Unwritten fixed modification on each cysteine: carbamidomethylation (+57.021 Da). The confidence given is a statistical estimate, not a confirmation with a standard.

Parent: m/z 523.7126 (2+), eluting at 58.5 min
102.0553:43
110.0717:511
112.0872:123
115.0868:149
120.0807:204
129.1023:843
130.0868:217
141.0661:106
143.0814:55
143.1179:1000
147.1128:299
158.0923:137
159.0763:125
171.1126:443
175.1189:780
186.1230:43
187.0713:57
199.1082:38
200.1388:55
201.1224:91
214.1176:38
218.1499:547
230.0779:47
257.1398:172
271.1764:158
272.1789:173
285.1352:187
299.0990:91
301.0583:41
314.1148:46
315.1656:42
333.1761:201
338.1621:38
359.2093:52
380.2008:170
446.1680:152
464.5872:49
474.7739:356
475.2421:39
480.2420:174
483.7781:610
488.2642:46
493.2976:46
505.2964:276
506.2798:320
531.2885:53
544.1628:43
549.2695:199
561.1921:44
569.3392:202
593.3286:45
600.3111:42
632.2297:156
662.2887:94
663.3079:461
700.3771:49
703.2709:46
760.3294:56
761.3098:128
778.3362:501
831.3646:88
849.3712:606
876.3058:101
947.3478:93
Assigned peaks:
- imm F, 120.0807
- y1-H2O+, 129.1023
- y1-NH3+, 130.0868
- a2+, 143.1179
- y1+, 147.1128
- internal AD-CO, 159.0763
- b2+, 171.1126
- internal AD, 187.0713
- y2-H2O+, 200.1388
- y2-NH3+, 201.1224
- y2+, 218.1499
- internal DN, 230.0779
- y3-H2O+, 315.1656
- y3+, 333.1761
- y4+, 480.2420
- y5-H3PO4+, 549.2695
- y6-H3PO4+, 663.3079
- y7-H3PO4+, 778.3362
- y8-H3PO4+, 849.3712
- y7+, 876.3058
- y8+, 947.3478
Candidate sequences:
  VADNS(ph)FDAK [very high]
Mods: phosphorylation on S5
Theoretical neutral mass: 1045.4118 Da
From protein: Nucleolar and coiled-body phosphoprotein 1 (NOLC1, Q14978)
Position in protein: 639-647
Precursor neutral mass: 1045.411 Da
Residues the ladder does not order: D3-S5

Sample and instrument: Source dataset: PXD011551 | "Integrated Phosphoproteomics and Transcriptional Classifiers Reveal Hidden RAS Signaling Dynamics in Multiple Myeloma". The sample analysed here came from Homo sapiens. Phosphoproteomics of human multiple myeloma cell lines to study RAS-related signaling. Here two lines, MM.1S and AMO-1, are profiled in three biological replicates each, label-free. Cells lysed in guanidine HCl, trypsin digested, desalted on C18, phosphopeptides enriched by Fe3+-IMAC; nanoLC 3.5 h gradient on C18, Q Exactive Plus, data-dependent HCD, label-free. Conditions of this sample: health: multiple myeloma; strain: AMO-1; extract: phosphopeptide enrichment (Fe3+-IMAC). Protein cleavage by trypsin. Data were collected with HCD fragmentation on Q Exactive Plus.